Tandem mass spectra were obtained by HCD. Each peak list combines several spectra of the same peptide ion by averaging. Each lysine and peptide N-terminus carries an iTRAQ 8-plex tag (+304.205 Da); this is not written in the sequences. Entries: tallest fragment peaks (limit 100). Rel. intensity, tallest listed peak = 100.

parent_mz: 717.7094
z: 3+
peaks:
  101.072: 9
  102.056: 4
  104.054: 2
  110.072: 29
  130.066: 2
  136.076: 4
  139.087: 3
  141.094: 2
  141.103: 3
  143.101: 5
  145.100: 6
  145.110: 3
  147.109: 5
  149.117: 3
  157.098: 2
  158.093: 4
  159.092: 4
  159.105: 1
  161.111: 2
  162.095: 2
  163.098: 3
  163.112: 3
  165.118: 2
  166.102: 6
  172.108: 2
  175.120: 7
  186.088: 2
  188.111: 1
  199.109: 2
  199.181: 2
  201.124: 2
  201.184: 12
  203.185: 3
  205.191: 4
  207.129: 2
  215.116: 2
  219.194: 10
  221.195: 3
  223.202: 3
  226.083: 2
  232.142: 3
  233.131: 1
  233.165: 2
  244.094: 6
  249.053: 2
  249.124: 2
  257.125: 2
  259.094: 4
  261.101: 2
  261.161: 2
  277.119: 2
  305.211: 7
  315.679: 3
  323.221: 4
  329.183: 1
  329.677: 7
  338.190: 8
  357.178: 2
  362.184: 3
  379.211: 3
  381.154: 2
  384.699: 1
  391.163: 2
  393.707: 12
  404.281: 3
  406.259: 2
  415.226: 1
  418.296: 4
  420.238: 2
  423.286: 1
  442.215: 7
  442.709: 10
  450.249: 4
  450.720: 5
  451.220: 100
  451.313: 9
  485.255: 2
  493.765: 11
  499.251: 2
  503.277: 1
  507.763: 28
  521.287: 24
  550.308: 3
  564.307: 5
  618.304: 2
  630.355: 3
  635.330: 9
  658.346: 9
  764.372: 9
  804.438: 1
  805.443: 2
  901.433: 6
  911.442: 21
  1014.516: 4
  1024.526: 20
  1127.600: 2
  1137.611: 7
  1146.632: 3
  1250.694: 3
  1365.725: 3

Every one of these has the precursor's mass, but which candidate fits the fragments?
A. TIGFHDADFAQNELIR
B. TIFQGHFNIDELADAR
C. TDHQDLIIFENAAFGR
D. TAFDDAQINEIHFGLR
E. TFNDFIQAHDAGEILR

TDHQDLIIFENAAFGR, choice C. Matched fragment ions of the b and y series: 2 for A, 2 for B, 22 for C, 3 for D and 2 for E.

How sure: 0.99
Labelled peaks: 101.072 immonium Q | 102.056 immonium E | 110.072 immonium H | 158.093 y1-NH3 | 175.120 y1 | 186.088 int NA | 215.116 y2-NH3 | 232.142 y2 | 233.165 int IF-CO | 244.094 int QD | 249.124 int FE-CO | 257.125 int NAA | 261.161 int IF | 277.119 int FE | 305.211 cleaved tag | 329.677 b3²⁺ | 357.178 int QDL | 362.184 y3-NH3 | 379.211 y3 | 381.154 int DHQ | 384.699 b4-H2O²⁺ | 391.163 int FEN | 393.707 b4²⁺ | 406.259 b1 | 442.215 b5-H2O²⁺ | 442.709 b5-NH3²⁺ | 450.249 y4 | 451.220 b5²⁺ | 499.251 b6-NH3²⁺ | 503.277 b2-H2O | 507.763 b6²⁺ | 521.287 b2 | 564.307 b7²⁺ | 618.304 y6-NH3 | 630.355 a3 | 635.330 y6 | 658.346 b3 | 764.372 y7 | 901.433 b5 | 911.442 y8 | 1014.516 b6 | 1024.526 y9 | 1127.600 b7 | 1137.611 y10 | 1250.694 y11 | 1365.725 y12